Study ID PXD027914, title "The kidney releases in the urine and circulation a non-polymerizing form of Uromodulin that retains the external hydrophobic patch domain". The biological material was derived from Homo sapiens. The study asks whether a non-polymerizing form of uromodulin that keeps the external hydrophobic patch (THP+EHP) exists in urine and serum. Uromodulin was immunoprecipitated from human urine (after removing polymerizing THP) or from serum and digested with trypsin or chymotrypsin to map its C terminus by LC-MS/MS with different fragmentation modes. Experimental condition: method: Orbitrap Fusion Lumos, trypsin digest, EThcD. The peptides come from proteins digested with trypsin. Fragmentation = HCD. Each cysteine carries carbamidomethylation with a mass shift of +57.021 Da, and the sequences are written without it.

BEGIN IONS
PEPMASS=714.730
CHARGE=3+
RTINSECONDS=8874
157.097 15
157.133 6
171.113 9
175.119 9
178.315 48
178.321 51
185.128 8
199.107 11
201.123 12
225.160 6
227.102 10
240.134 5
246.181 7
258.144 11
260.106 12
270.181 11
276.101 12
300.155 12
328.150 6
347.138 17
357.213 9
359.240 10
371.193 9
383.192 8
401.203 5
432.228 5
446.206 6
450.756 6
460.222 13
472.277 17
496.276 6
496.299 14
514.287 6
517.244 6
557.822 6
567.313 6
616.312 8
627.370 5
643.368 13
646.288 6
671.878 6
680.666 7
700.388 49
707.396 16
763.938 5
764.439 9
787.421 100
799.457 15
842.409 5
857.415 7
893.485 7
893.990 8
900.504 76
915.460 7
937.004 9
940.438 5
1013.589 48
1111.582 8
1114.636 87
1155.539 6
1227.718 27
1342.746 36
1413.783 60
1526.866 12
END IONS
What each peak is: nothing assigned
Call: none found